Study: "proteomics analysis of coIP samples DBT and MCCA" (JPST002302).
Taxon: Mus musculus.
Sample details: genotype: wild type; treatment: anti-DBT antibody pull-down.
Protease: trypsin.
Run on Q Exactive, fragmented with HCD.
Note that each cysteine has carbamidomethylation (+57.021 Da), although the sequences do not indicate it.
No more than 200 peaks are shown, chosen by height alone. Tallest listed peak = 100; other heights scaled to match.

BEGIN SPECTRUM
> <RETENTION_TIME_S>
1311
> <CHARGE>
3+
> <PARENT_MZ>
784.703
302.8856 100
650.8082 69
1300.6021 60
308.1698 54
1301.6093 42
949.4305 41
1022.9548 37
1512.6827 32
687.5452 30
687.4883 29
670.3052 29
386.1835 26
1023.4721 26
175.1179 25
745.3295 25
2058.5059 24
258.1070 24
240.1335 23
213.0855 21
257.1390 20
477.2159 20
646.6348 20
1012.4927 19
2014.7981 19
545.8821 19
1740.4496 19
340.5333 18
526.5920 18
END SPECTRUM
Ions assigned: b3 (308.1698); y11 2+ (650.8082); y16 2+ (949.4305); y17 2+ (1022.9548); y11 (1300.6021); y11 13C (1301.6093); y13 (1512.6827)
Match: VAHFTFHPDPESLQYGQTQK and a sodium ion in place of a proton (+21.982 Da), position not fixed by the fragments, 40%
Measured neutral mass: 2351.087 Da